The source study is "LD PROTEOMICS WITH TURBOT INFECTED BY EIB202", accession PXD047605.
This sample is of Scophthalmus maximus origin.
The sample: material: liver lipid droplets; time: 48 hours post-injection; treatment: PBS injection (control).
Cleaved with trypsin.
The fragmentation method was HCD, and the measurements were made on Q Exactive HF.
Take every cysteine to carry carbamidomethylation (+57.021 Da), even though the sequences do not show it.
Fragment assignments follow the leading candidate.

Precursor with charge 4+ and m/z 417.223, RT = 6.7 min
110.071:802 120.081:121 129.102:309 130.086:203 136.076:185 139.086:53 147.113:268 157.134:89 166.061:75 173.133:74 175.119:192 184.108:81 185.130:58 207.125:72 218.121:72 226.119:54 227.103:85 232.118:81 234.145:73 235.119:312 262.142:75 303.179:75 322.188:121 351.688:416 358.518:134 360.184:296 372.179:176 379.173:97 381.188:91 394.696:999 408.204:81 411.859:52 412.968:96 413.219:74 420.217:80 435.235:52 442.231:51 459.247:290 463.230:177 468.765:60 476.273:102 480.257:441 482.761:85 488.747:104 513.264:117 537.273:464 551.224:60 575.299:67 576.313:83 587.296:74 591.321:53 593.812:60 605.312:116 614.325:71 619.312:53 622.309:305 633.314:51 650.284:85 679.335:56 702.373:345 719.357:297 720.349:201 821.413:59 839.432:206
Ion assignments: 147.11 (y1); 262.14 (y2); 476.27 (y4); 605.31 (y5); 702.37 (y6); 351.69 (y6++); 839.43 (y7); 420.22 (y7++); 488.75 (y8++); 537.27 (y9++); 358.52 (y9+++); 593.81 (y10++); 513.26 (y13+++); 480.26 (b4); 482.76 (b8++); 435.24 (b11+++); 129.10 (y1-H2O); 130.09 (y1-NH3); 459.25 (y4-NH3); 821.41 (y7-H2O); 226.12 (b2-H2O); 227.10 (b2-NH3); 463.23 (b4-NH3); 232.12 (b4-NH3++); 576.31 (b5-NH3); 412.97 (precursor-NH3++++); 207.13 (int(PH-CO)); 235.12 (int(PH)); 372.18 (int(PHH)); 110.07 (immonium H); 413.22 (precursor-NH3++++ M+1)
Top candidate: KDVHLPHHPELTDK
Match confidence: almost certain, 99%
Alternatives: none
Modifications: none
Elemental formula: C74H116N22O22
Calculated mass: 1664.8635 Da
Share of listed intensity explained: 58%
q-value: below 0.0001
Neutral mass: 1664.863 Da
Stretches of unproven order: D2-H4